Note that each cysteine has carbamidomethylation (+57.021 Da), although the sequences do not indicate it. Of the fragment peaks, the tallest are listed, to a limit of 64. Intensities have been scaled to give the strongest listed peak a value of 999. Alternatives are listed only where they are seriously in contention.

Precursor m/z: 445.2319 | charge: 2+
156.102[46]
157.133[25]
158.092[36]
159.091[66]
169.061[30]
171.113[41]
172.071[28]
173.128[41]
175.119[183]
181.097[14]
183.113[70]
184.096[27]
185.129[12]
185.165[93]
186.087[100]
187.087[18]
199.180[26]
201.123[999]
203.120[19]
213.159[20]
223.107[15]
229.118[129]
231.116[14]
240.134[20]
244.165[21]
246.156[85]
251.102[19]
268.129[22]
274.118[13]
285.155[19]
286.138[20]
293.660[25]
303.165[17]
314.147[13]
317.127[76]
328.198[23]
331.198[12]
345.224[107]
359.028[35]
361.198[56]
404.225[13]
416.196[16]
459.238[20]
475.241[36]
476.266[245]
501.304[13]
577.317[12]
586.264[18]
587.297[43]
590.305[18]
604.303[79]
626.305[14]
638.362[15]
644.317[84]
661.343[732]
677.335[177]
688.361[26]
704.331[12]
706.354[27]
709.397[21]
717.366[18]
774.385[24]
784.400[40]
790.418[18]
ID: DLGQMVAR
Conf.: 0.99
Lower-ranked matches: none
Modifications: none; Molecular formula: C36H64N12O12S; Calculated monoisotopic mass: 888.4487 Da; Error: +0.6 ppm; Intensity explained: 67%; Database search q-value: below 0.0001; Species: Ruegeria pomeroyi; Observed mass: 888.449 Da; Order not fixed by the main ion series: D1-L2
Annotation:
156.102[46] <unknown>
157.133[25] <unknown>
158.092[36] <y1-NH3>
159.091[66] <unknown>
169.061[30] <unknown>
171.113[41] <int(LG)>
172.071[28] <unknown>
173.128[41] <unknown>
175.119[183] <y1>
181.097[14] <unknown>
183.113[70] <unknown>
184.096[27] <unknown>
185.129[12] <unknown>
185.165[93] <unknown>
186.087[100] <int(GQ)>
187.087[18] <unknown>
199.180[26] <unknown>
201.123[999] <a2>
203.120[19] <int(MV-CO)>
213.159[20] <unknown>
223.107[15] <unknown>
229.118[129] <b2>
231.116[14] <int(MV)>
240.134[20] <unknown>
244.165[21] <unknown>
246.156[85] <y2>
251.102[19] <unknown>
268.129[22] <b3-H2O>
274.118[13] <unknown>
285.155[19] <unknown>
286.138[20] <b3>
293.660[25] <unknown>
303.165[17] <unknown>
314.147[13] <unknown>
317.127[76] <int(GQM)>
328.198[23] <y3-NH3>
331.198[12] <unknown>
345.224[107] <y3>
359.028[35] <unknown>
361.198[56] <unknown>
404.225[13] <unknown>
416.196[16] <int(GQMV)>
459.238[20] <y4-NH3>
475.241[36] <unknown>
476.266[245] <y4>
501.304[13] <unknown>
577.317[12] <unknown>
586.264[18] <unknown>
587.297[43] <y5-NH3>
590.305[18] <unknown>
604.303[79] <unknown>
626.305[14] <unknown>
638.362[15] <unknown>
644.317[84] <unknown>
661.343[732] <y6>
677.335[177] <unknown>
688.361[26] <unknown>
704.331[12] <unknown>
706.354[27] <unknown>
709.397[21] <unknown>
717.366[18] <unknown>
774.385[24] <unknown>
784.400[40] <unknown>
790.418[18] <unknown>
Further peaks fit a co-eluting peptide: VISWQTR/2 at m/z 445.25, with 213.159 (b2); 404.225 (y3); 590.305 (y4); 677.335 (y5); 790.418 (y6)

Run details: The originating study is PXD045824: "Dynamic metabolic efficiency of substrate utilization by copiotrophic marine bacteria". The study covers Alteromonas macleodii and Ruegeria pomeroyi DSS-3. Experimental condition: strain: DSS-3; material: cells; medium: acetate. Proteins were subjected to digestion with trypsin. Measurements were performed with Orbitrap Fusion as the instrument.